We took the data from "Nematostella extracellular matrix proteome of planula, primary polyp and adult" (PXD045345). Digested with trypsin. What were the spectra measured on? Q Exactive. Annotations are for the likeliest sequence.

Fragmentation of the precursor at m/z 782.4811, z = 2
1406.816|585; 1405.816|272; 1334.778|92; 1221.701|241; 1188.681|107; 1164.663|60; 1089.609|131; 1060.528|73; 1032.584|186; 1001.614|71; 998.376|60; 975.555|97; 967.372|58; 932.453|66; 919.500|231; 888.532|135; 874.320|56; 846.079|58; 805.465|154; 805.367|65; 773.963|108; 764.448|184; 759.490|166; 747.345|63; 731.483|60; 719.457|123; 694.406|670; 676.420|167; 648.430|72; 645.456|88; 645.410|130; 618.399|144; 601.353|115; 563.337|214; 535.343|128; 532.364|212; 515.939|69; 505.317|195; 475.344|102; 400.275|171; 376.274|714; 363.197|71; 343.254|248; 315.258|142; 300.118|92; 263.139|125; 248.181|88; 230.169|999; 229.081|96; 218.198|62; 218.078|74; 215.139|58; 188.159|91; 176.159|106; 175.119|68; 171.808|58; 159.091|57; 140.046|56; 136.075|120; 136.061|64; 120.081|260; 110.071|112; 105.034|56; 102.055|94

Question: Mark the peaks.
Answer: 102.06 -> imm. E, 136.08 -> imm. Y, 230.17 -> whole tag, 315.26 -> a1+, 343.25 -> b1+, 376.27 -> y1+, 400.28 -> b2+, 475.34 -> y2+, 532.36 -> y3+, 535.34 -> a3+, 563.34 -> b3+, 645.46 -> y4+, 648.43 -> a4+, 676.42 -> b4+, 759.49 -> y5+, 773.96 -> parent-NH3++, 805.47 -> b5+, 888.53 -> y6+, 919.50 -> b6+, 1001.61 -> y7+, 1032.58 -> b7+, 1089.61 -> b8+, 1188.68 -> b9+, 1221.70 -> y9+

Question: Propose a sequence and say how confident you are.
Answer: (tmt)-LGYLENLGVK(tmt)
P(correct): 99%
Alternative assignments: none close

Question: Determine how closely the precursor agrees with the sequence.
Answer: The calculated value is m/z 782.4792, and the resulting error is +2.5 ppm.

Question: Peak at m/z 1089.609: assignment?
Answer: The peak at m/z 1089.609 is the ion b8+, which here means the first 8 residues (LGYLENLG), charge 1+.